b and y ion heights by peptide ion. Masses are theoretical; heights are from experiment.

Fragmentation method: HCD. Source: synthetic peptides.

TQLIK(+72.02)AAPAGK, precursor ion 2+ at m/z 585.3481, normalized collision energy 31
147.113 6 y1
204.134 14 y2
230.114 100 b2
275.171 4 y3
328.703 1 b5^2
343.198 41 b3
357.711 5 y7^2
372.224 67 y4
399.740 1 b7^2
414.253 3 y8^2
443.261 24 y5
456.282 8 b4
470.795 7 y9^2
512.295 1 b10^2
514.298 29 y6
656.398 2 b5
714.414 39 y7
727.435 2 b6
798.472 1 b7
827.499 32 y8
940.583 35 y9
1068.641 1 y10

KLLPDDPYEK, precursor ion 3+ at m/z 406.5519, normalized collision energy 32
147.113 90 y1
226.665 1 b4^2
242.186 14 b2
268.639 56 y4^2
276.155 37 y2
326.153 17 y5^2
355.270 72 b3
432.193 21 y7^2
439.219 61 y3
452.323 2 b4
536.271 100 y4
567.350 64 b5
651.298 15 y5
682.377 44 b6
766.325 8 y6
942.493 1 b8

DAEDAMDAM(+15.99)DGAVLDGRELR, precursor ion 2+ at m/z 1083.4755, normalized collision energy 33
175.119 18 y1
187.071 37 b2
316.114 31 b3
431.141 66 b4
502.178 100 b5
633.218 49 b6
748.245 44 b7
819.283 58 b8
1533.733 62 y14

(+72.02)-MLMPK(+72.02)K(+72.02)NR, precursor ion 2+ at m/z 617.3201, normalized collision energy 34
175.119 9 y1
204.069 11 b1
289.162 4 y2
317.153 24 b2
345.201 1 y4^2
393.727 33 y5^2
448.193 1 b3
459.247 4 y6^2
489.278 6 y3
689.394 7 y4
786.447 100 y5
917.487 22 y6
1030.571 4 y7

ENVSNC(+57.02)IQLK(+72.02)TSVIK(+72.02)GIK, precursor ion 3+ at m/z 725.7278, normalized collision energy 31
147.113 36 y1
244.093 34 b2
260.197 7 y2
315.713 1 y5^2
317.218 34 y3
343.161 11 b3
430.193 5 b4
517.334 32 y4
544.236 5 b5
559.345 5 y9^2
615.887 2 y10^2
630.419 29 y5
679.916 1 y11^2
729.487 17 y6
736.458 1 y12^2
773.383 1 b13^2
816.519 42 y7
917.011 1 y15^2
917.567 100 y8
1117.683 30 y9
1230.767 15 y10
1358.825 5 y11

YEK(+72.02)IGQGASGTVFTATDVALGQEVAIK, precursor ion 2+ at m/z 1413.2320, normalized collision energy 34
147.113 8 y1
260.197 11 y2
293.113 13 b2
331.234 16 y3
493.229 100 b3
744.425 33 y7
857.509 21 y8
928.546 19 y9
1027.615 13 y10
1243.689 9 y12
1314.726 16 y13
1415.774 9 y14
1562.842 10 y15

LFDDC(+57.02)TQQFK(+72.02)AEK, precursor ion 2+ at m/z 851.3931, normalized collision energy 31
147.113 100 y1
261.160 49 b2
276.155 18 y2
347.193 56 y3
376.187 29 b3
491.214 24 b4
547.309 69 y4
651.244 1 b5
694.377 51 y5
713.819 4 b11^2
822.436 29 y6
880.351 2 b7
950.494 28 y7
1051.542 39 y8
1355.594 3 b10

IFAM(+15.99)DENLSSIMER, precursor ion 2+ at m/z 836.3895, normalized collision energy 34
175.119 95 y1
261.160 63 b2
304.162 20 y2
332.197 35 b3
435.202 31 y3
548.286 12 y4
635.318 21 y5
706.313 8 y12^2
722.350 100 y6
835.434 28 y7
837.345 14 b7
949.477 58 y8
1078.520 43 y9
1193.547 59 y10
1340.582 16 y11
1411.619 13 y12

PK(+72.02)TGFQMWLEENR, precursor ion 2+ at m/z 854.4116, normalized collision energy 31
175.119 65 y1
289.162 24 y2
298.176 79 b2
399.224 48 b3
418.204 11 y3
456.245 16 b4
489.229 1 y7^2
547.247 28 y4
603.314 11 b5
645.813 3 b10^2
655.303 1 y10^2
660.331 26 y5
710.334 4 b11^2
731.372 7 b6
846.410 41 y6
862.413 6 b7
977.451 34 y7
1105.510 34 y8
1252.578 4 y9
1309.599 38 y10
1410.647 100 y11
1533.704 1 b12
1610.763 7 y12